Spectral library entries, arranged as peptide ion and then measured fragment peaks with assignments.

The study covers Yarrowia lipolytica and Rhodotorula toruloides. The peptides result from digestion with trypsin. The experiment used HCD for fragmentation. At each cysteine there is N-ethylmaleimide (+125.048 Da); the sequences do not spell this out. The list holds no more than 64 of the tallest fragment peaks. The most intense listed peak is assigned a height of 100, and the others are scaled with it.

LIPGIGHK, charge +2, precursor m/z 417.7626
110.070 2 imm(H)
129.101 3 y1-H2O
130.085 1 y1-NH3
147.112 3 y1
155.080 4 internal-PG
162.102 1
195.087 3 internal-GH
199.179 64 a2
213.097 1
227.174 12 b2
266.160 3 y2-H2O
284.171 4 y2
295.673 23
304.679 77 y6++
306.155 1
323.182 2 y3-H2O
325.186 2 internal-PGIG
337.197 1
341.192 6 y3
361.220 1 y7++
365.193 2 internal-GIGH
434.250 6
436.266 1 y4-H2O
454.276 4 y4
462.245 15 internal-PGIGH
480.256 13
493.287 5
511.298 15 y5
590.341 10
608.351 100 y6
P(correct): 0.99